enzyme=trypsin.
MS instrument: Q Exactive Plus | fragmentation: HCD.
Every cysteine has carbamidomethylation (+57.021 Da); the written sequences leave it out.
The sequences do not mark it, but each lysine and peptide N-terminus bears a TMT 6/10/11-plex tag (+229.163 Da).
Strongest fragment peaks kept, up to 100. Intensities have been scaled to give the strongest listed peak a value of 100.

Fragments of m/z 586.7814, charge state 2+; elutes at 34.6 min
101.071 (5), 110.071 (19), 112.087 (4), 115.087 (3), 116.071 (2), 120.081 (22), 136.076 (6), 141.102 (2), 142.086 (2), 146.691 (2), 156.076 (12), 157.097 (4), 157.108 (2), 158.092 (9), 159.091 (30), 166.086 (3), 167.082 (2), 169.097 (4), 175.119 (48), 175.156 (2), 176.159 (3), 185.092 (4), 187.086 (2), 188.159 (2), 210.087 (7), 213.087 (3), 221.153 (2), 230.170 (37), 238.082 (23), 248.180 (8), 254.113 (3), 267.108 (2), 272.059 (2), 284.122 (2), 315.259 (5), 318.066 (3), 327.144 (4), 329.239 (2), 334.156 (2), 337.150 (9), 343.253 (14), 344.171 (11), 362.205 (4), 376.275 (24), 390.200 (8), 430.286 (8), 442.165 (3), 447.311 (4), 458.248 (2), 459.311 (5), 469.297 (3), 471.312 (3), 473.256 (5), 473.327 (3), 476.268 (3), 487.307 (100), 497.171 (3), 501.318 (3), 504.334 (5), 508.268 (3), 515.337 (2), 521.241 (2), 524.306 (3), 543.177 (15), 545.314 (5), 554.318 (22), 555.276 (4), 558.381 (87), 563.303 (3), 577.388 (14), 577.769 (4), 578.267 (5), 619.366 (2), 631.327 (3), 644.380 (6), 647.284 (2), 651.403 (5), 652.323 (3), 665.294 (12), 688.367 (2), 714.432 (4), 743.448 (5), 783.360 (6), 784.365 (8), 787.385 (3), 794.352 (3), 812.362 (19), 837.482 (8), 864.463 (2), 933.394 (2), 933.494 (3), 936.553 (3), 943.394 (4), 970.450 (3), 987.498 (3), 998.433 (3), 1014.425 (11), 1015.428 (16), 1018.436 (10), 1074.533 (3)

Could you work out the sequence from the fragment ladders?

The precursor m/z of 586.7814 at charge 2+ translates to a neutral mass of 1171.548 Da.

Reading from the C-terminal end, the y series starts at water plus a proton (19.018):
y1 175.119: +156.101 = R
y3 508.268: +333.149 = a gap that fits F + W (order open)
y5 652.323: +144.055 = a gap that fits G + S (order open)
y6 783.360: +131.037 = M
Step from the final y ion to the whole peptide (MH+): 389.20 = C(+57.02) with the terminal +229.16

b ions read from the N-terminal end; the starting point is a proton (1.007):
b1 390.200: +389.193 = C(+57.02) with the terminal +229.16
b2 521.241: +131.041 = M
b3 578.267: +57.026 = G
b4 665.294: +87.027 = S
b5 812.362: +147.068 = F
b6 998.433: +186.071 = W
End of the b ladder to MH+ - H2O: 156.11 = R

The peptide in the match is CMGSFWR, at 1171.547 Da by calculation.

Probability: 0.99
Interpreted peaks:
175.119: y1
508.268: y3
652.323: y5
783.360: y6
390.200: b1
521.241: b2
578.267: b3
665.294: b4
812.362: b5
998.433: b6
157.108: y1-H2O
158.092: y1-NH3
344.171: y2-NH3
647.284: b4-H2O
794.352: b5-H2O
362.205: a1
784.365: a5
970.450: a6
577.769: precursor-H2O^2+
112.087: imm. R-NH3
120.081: imm. F
159.091: imm. W
230.170: whole tag